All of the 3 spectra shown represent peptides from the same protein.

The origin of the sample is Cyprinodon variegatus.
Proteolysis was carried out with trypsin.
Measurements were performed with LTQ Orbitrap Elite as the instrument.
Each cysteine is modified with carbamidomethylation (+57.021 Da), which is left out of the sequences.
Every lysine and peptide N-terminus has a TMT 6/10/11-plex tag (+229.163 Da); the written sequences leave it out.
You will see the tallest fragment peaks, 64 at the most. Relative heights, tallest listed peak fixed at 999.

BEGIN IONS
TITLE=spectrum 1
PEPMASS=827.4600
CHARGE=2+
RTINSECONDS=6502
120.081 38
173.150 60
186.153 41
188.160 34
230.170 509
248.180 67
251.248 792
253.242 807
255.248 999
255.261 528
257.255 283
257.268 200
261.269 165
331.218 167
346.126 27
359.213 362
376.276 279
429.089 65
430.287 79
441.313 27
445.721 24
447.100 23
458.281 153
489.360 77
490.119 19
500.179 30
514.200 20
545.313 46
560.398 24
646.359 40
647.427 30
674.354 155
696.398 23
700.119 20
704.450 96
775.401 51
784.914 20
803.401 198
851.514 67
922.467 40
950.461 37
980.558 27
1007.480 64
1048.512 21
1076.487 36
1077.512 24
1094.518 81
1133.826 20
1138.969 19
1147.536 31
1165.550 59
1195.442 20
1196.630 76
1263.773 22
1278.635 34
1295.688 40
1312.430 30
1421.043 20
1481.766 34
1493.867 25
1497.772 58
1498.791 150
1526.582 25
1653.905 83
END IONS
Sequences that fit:
1. EVSEEFGSAIK - near certain
What each peak is:
120.081  immonium F
230.170  tag ion
331.218  a1
346.126  internal-SEE
359.213  b1
376.276  y1
430.287  a2
458.281  b2
489.360  y2
545.313  b3
560.398  y3
646.359  a4
647.427  y4
674.354  b4
704.450  y5
775.401  a5
803.401  b5
851.514  y6
922.467  a6
950.461  b6
980.558  y7
1007.480  b7
1094.518  b8
1147.536  b9-H2O
1165.550  b9
1196.630  y9
1278.635  b10
1295.688  y10
1653.905  p

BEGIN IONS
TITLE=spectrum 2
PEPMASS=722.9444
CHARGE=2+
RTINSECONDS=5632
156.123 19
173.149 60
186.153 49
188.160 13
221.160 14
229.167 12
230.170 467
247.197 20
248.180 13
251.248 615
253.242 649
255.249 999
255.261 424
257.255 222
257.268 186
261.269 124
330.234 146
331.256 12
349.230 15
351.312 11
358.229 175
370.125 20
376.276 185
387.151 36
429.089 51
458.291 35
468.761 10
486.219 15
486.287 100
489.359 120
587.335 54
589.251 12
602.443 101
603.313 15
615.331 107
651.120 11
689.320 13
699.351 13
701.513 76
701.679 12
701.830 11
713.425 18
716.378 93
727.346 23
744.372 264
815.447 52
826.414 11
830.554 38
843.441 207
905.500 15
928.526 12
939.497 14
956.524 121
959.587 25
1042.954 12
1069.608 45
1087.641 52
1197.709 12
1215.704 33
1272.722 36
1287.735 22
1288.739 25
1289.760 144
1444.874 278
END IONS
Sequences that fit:
1. QQEEVLLK - near certain
What each peak is:
230.170  tag ion
330.234  a1
358.229  b1
376.276  y1
387.151  internal-QEE
458.291  a2
486.219  internal-QEEV
486.287  b2
489.359  y2
587.335  a3
602.443  y3
615.331  b3
701.513  y4
716.378  a4
727.346  b4-NH3
744.372  b4
815.447  a5
826.414  b5-NH3
830.554  y5
843.441  b5
928.526  a6
939.497  b6-NH3
956.524  b6
1069.608  b7
1444.874  p

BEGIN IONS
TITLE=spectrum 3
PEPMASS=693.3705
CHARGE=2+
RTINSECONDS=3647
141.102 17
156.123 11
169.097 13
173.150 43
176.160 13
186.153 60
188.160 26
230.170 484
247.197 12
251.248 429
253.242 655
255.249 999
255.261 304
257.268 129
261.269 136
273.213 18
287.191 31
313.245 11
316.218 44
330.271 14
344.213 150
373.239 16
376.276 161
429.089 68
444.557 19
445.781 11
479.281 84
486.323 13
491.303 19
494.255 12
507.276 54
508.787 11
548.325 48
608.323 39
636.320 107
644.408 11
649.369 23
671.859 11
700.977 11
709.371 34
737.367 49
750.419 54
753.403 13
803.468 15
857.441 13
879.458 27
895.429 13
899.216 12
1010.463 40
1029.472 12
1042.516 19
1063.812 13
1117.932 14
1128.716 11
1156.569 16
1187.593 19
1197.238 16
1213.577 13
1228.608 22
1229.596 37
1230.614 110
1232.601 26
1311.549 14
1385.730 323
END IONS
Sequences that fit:
1. NYETTGDK - near certain
What each peak is:
230.170  tag ion
316.218  a1
344.213  b1
376.276  y1
479.281  a2
491.303  y2
507.276  b2
548.325  y3
608.323  a3
636.320  b3
649.369  y4
709.371  a4
737.367  b4
750.419  y5
879.458  y6
895.429  b6
1010.463  b7
1042.516  y7
1385.730  p

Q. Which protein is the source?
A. C3/C5 convertase (A0A3Q2CA44).

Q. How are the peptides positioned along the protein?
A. EVSEEFGSAIK (219-229), NYETTGDK (470-477), QQEEVLLK (607-614).

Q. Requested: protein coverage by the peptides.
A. The protein has 760 residues and they cover 27 of them (4%).